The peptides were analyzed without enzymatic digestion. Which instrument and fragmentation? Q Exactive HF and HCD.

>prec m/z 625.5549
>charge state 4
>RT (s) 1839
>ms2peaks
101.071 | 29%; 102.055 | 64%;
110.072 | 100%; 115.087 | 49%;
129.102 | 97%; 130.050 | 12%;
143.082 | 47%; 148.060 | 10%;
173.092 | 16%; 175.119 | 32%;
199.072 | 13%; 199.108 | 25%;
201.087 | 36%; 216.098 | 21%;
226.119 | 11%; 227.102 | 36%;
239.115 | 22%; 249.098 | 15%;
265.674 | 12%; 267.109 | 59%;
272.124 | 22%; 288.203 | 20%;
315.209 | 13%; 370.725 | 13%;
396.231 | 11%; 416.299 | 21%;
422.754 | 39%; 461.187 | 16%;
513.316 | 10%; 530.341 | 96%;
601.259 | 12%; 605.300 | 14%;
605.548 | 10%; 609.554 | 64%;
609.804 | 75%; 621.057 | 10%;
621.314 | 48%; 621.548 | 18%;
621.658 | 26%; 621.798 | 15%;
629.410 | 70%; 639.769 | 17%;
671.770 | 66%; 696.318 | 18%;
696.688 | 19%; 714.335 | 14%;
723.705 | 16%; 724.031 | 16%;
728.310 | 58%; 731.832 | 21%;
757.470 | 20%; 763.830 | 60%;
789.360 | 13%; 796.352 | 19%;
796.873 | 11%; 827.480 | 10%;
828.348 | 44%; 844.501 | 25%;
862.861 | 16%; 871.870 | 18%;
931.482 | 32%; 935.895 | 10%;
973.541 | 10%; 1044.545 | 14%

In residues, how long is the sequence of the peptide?
The peptide is 21 residues long.

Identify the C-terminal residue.
Arginine [R].

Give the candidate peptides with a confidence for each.
1) HEM[+15.9949]EEAQERADIAESQVNKLR (prob. 99%)

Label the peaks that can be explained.
Q immonium 101.071; E immonium 102.055; H immonium 110.072; EA-CO internal 173.092; y1 175.119; EA internal 201.087; SQ internal 216.098; a2 239.115; b2-H2O 249.098; y4++ 265.674; b2 267.109; y2 288.203; y5++ 315.209; y6-NH3++ 370.725; y3 416.299; y7++ 422.754; y4-NH3 513.316; y4 530.341; p-CH4SO++++ 609.554; p-CH4SO++++ M+1 609.804; p-H2O++++ 621.057; y5 629.410; b11++ 671.770; b12++ 728.310; y6 757.470; b13++ 763.830; y7-NH3 827.480; b14++ 828.348; y7 844.501; b15-H2O++ 862.861; b15++ 871.870; b16++ 935.895; y8 973.541

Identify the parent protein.
Fast skeletal muscle myosin heavy chain isoform 2 (G0YU49), residues 1904 to 1924; the same sequence is also encoded elsewhere (other genes: 3).